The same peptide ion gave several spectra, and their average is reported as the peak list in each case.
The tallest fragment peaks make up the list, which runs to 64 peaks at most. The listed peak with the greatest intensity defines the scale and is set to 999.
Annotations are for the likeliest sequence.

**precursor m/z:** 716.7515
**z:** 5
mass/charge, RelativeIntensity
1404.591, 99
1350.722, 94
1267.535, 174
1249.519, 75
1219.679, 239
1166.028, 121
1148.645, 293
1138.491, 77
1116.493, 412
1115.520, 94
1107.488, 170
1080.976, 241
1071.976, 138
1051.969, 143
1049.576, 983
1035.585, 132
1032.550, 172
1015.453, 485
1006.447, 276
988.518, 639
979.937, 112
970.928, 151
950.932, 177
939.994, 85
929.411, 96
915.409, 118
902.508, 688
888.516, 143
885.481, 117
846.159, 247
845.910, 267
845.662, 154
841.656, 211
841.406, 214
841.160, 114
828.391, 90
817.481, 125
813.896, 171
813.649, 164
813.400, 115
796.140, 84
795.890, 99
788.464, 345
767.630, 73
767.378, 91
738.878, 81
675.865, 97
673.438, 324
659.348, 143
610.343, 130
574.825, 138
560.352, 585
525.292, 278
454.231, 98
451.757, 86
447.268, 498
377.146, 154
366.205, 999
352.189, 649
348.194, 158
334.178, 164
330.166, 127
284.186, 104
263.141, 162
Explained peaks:
y4: 447.27
y5 +L: 560.35
y6 +I: 673.44
y7 +D: 788.46
y8 +N: 902.51
y8²⁺: 451.76
y9 +F: 1049.58
y9²⁺: 525.29
y10 +V: 1148.65
y10²⁺: 574.83
y11 +A: 1219.68
y11²⁺: 610.34
y12 +M: 1350.72
y12²⁺: 675.87
y18²⁺: 939.99
y19²⁺ +P: 988.52
y19³⁺: 659.35
b3 +SLE: 330.17
b22²⁺: 1115.52
y8-NH3: 885.48
y9-NH3: 1032.55
internal FND: 377.15
internal PGLAD: 454.23
Plausible peptides:
* SLEANN[Deamidated]GHDGTWIAHPGLADTAMAVFNDILGSRK, 75%
* SLEAN[Deamidated]NGHDGTWIAHPGLADTAMAVFNDILGSRK, 15%
Source protein: Malate synthase A (aceB, P08997); Location: 354-387

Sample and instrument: Species of origin: Escherichia coli. Fragmentation method: HCD.